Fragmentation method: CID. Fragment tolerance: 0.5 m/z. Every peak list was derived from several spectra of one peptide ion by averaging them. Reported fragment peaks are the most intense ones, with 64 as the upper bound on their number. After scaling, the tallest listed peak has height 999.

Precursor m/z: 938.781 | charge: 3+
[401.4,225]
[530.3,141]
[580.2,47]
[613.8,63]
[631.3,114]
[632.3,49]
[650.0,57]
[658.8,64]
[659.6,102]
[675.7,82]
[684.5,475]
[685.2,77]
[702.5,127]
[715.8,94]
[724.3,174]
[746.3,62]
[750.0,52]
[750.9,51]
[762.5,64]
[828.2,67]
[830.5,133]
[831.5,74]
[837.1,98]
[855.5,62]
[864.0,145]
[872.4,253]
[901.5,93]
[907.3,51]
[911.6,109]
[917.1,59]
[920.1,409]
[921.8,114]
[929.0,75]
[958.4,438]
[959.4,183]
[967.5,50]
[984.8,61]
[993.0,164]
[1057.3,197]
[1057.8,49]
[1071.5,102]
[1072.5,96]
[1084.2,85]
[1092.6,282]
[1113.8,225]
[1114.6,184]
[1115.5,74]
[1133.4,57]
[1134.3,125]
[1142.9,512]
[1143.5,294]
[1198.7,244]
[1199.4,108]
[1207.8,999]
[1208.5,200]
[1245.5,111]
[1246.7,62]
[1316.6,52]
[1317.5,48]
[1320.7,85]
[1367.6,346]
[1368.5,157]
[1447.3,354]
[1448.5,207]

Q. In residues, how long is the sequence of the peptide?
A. Number of residues: 27.

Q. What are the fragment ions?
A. y3 +PER = 401.4, y4 +E = 530.3, y5 +T = 631.3, y6 +A = 702.5, y7 +Q = 830.5, y8 +A = 901.5, y9 +G = 958.4, y10 +L = 1071.5, y13 +PQA = 1367.6, y13(2+) = 684.5, y14(2+) +M = 750.0, b12 = 1245.5, b13 +A = 1316.6, b13(2+) = 658.8, b14(2+) +M = 724.3, b16(2+) +PQ = 837.1, b17(2+) +A = 872.4, b18(2+) +L = 929.0, b20(2+) +GA = 993.0, b21(2+) +Q = 1057.3, b23(2+) +AT = 1143.5, b24(2+) +E = 1207.8, b26(2+) +PE = 1320.7, b13-H2O(2+) = 650.0, b18-H2O(2+) = 920.1, b23-H2O(2+) = 1134.3, b24-H2O(2+) = 1198.7, y7 13C = 831.5, y9 13C = 959.4, b12 13C = 1246.7, b13 13C = 1317.5, y13 13C = 1368.5

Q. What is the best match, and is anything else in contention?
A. LLGSFNHGSM[Oxidation]ANAMPQALGAQATEPER
Probability: 98%
Runners-up: nothing close

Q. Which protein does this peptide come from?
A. Pyruvate dehydrogenase [ubiquinone] (poxB, P07003), residues 399 to 425.

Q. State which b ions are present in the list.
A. b12, b13, b14, b16, b17, b18, b20, b21, b23, b24 and b26.

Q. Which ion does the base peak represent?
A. m/z 1207.8 represents b24(2+), namely the first 24 residues (LLGSFNHGSMANAMPQALGAQATE), charge 2+.

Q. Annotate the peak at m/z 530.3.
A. Ion y4 is the peak at m/z 530.3: the last 4 residues (EPER), charge 1+.